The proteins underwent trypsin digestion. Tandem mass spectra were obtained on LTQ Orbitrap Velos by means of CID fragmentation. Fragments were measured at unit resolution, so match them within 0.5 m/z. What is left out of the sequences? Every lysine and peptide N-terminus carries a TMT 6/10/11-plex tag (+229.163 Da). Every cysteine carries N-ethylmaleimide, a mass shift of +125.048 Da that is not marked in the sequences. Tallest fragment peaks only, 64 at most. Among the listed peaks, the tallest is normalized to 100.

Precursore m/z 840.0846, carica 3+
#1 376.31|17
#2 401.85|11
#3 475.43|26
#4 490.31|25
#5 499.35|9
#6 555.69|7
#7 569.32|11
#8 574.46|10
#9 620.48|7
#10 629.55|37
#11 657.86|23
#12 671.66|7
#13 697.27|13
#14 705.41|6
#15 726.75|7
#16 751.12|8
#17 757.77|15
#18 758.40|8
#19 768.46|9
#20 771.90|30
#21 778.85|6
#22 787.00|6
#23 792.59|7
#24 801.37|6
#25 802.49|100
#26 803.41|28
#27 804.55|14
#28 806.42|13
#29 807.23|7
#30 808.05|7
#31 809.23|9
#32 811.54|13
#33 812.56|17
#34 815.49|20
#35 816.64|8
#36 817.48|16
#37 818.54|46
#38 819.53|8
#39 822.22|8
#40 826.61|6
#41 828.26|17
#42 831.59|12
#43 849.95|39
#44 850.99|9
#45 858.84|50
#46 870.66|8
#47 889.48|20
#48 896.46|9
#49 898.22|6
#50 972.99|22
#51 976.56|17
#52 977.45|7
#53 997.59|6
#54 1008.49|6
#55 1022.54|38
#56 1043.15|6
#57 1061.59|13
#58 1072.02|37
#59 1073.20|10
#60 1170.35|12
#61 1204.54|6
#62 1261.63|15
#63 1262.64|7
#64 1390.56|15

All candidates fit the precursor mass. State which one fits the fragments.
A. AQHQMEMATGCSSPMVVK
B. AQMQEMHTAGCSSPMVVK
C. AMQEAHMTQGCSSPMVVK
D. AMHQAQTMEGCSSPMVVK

D. b and y ions matched: 18 for A, 20 for B, 19 for C and 26 for D.

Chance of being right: 0.99
Peak annotations: 376.31: y1, 475.43: y2, 574.46: y3, 705.41: y4, 802.49: y5, 401.85: y5^2, 889.48: y6, 976.56: y7, 1204.54: y8, 1261.63: y9, 1390.56: y10, 569.32: b3, 697.27: b4, 768.46: b5, 896.46: b6, 997.59: b7, 499.35: b7^2, 629.55: b9^2, 657.86: b10^2, 771.90: b11^2, 815.49: b12^2, 858.84: b13^2, 972.99: b15^2, 1022.54: b16^2, 1072.02: b17^2, 620.48: b9-18^2, 806.42: b12-18^2, 849.95: b13-18^2, 803.41: y5 isotope, 977.45: y7 isotope, 1262.64: y9 isotope